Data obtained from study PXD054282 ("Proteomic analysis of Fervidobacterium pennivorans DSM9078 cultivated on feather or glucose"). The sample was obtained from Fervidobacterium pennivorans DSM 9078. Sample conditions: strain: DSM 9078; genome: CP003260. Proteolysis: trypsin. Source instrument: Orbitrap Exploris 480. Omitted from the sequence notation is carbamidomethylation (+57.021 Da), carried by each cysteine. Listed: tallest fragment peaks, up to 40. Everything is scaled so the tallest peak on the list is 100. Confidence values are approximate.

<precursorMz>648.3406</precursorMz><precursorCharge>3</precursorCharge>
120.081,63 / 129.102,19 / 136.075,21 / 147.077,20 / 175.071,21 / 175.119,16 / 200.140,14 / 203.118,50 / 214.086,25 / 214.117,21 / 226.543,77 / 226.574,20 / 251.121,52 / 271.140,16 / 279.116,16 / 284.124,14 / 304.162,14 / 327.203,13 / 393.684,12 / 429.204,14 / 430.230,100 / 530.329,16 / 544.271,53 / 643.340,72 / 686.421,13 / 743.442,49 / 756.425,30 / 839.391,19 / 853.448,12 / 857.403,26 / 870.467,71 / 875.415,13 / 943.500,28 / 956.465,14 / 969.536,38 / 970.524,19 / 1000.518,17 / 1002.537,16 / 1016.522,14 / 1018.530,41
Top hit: SSGTGALETAVVNLVNPGEK - fairly high, 90%
Mods: none
Precursor error: -0.4 ppm
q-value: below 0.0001
Protein: Serine-pyruvate aminotransferase/archaeal aspartate aminotransferase (Ferpe_0342, H9UAE0)
Location: 61-80
Protein's organism: Fervidobacterium pennivorans
Observed mass: 1942.000 Da
Specificity: one end was not made by the enzyme
Residues whose order the peaks leave open: G3-A10, P17-K20
Peak labels: 430.230 -> y4, 643.340 -> y6, 870.467 -> y8, 544.271 -> y5, 969.536 -> y9, 756.425 -> y7, 857.403 -> b10-18, 214.117 -> internal-VN, 175.071 -> b2, 147.077 -> a2, 129.102 -> y1-18, 284.124 -> internal-PGE, 956.465 -> b11-18, 875.415 -> b10, 327.203 -> internal-VNL, 853.448 -> y8-17